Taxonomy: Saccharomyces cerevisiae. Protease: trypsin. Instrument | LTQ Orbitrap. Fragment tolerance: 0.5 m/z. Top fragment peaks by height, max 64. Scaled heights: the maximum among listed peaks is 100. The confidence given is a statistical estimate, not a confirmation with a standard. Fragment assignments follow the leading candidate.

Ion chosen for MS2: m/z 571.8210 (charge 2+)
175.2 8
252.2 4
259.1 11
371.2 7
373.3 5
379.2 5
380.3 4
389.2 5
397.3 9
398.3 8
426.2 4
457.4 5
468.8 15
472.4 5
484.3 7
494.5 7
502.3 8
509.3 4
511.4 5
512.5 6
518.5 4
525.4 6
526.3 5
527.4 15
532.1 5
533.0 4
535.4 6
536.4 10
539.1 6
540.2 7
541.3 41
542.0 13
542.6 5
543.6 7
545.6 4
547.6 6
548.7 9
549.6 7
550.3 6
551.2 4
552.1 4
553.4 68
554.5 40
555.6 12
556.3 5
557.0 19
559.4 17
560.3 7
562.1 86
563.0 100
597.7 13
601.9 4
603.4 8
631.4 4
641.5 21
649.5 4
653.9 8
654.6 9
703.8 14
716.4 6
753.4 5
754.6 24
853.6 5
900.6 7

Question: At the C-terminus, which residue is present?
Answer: It is lysine (K).

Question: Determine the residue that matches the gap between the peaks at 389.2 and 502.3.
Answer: Gap 113.1: leucine or isoleucine (L/I), residue mass 113.1.

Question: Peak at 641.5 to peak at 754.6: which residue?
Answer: The peaks are 113.1 apart, matching leucine or isoleucine (L/I) with residue mass 113.1.

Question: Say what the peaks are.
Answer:
- 494.5: y4
- 641.5: y5 +F
- 754.6: y6 +I
- 853.6: y7 +V
- 389.2: b4
- 502.3: b5 +I
- 649.5: b6 +F
- 371.2: b4-H2O
- 484.3: b5-H2O
- 631.4: b6-H2O
- 563.0: precursor-H2O^2

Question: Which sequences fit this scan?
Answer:
  MGTVIFNLNK(+6) | very strong

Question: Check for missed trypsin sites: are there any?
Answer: No site was missed.

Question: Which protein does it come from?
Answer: Tricalbin-2 (TCB2, P48231), residues 459 to 468.

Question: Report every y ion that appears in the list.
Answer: y4, y5, y6 and y7.